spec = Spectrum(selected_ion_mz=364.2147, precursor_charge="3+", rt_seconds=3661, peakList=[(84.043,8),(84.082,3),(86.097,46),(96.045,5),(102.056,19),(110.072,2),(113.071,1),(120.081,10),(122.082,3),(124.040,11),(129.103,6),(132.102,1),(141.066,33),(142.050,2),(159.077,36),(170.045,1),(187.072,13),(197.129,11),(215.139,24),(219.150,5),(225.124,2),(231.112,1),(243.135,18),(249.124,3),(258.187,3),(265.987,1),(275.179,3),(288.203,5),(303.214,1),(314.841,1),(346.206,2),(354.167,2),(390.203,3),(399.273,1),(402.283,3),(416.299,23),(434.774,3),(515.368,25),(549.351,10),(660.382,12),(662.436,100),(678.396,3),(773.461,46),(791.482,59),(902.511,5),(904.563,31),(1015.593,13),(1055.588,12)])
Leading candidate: GELEFVKRI
Reliability: 0.99
PTMs: none
Precursor error: +3.7 ppm
Intensity explained: 78%
Species: Homo sapiens
Order taken from the database: G1-E2
Ion assignments: y(1) (132.102), y(2) (288.203), y(3) (416.299), y(4) (515.368), y(4)++ (258.187), y(5) (662.436), y(6) (791.482), y(7) (904.563), b(2) (187.072), y(3)-NH3 (399.273), y(6)-H2O (773.461), y(8)-H2O (1015.593), a(2) (159.077), EL-CO internal (215.139), EL-H2O internal (225.124), EL internal (243.135), LEF internal (390.203), imm. E-H2O (84.043), imm. K-NH3 (84.082), imm. L/I (86.097), imm. E (102.056), imm. F (120.081)

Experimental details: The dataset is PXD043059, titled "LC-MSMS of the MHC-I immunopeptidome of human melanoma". The sample under study is from Homo sapiens. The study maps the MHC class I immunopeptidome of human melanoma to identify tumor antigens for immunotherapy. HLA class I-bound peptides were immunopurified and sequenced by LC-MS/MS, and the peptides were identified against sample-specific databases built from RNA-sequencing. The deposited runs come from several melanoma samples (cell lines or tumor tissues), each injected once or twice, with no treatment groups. The peptides were not produced by a protease digestion step. Instrument for these spectra: orbitrap.